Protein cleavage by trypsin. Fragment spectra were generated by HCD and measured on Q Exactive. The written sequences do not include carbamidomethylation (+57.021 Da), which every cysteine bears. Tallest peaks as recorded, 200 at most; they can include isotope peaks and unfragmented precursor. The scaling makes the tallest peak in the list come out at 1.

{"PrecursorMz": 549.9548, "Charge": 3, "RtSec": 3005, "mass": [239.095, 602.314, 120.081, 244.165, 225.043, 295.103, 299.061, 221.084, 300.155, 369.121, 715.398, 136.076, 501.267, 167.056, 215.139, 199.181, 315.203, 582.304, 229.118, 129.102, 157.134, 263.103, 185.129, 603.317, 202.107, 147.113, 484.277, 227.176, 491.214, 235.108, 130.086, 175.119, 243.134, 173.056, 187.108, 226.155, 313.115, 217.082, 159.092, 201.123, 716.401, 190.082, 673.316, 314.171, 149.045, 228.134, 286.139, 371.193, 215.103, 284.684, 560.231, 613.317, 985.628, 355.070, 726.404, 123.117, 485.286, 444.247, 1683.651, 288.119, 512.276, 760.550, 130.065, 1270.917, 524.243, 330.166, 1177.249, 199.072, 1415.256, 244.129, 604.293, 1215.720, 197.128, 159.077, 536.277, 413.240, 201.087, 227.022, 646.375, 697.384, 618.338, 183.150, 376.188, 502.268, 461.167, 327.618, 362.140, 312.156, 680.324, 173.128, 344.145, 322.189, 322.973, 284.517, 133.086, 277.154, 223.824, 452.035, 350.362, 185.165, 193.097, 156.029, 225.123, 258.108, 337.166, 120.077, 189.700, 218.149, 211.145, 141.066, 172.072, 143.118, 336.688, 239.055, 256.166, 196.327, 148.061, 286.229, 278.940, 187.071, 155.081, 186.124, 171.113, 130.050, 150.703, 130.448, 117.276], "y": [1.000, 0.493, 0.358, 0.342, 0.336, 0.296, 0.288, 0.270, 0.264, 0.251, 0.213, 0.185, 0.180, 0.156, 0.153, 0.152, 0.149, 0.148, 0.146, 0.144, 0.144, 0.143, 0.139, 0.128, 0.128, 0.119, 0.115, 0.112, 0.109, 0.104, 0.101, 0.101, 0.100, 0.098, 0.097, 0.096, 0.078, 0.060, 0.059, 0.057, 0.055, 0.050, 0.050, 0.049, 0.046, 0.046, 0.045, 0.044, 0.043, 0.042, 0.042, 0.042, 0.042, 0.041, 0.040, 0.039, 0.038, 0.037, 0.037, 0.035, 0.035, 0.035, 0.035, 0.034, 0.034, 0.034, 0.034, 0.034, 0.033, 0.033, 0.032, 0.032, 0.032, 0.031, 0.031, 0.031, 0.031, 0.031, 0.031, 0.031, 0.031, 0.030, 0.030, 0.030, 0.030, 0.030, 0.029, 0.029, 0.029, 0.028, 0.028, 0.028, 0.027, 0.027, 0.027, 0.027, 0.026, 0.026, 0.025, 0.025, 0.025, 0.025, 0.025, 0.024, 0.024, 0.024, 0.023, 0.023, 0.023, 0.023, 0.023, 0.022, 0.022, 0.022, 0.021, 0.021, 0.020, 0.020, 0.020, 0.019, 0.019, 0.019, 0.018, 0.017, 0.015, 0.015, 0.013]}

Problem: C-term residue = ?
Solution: K, that is, lysine.

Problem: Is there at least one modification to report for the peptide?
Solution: Modified: yes (deamidation on N2).

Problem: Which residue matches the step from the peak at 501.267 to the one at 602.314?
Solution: gap=101.047; residue=threonine (T); residue mass=101.048

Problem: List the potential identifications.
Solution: FN[Deamidated]VELSEILTGEAPK (confidence 0.98)

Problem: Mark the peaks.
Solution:
- 120.081: imm. F
- 129.102: y(1)-H2O
- 130.086: y(1)-NH3
- 147.113: y(1)
- 226.155: y(2)-H2O
- 235.108: a(2)
- 244.165: y(2)
- 258.108: GEA internal
- 263.103: b(2)
- 288.119: TGE internal
- 312.156: ELS-H2O internal
- 315.203: y(3)
- 330.166: ELS internal
- 344.145: N[Deamidated]VE internal
- 444.247: y(4)
- 491.214: b(4)
- 501.267: y(5)
- 502.268: y(5)+i
- 602.314: y(6)
- 603.317: y(6)+i
- 604.293: b(5)
- 673.316: b(6)-H2O
- 697.384: y(7)-H2O
- 715.398: y(7)
- 716.401: y(7)+i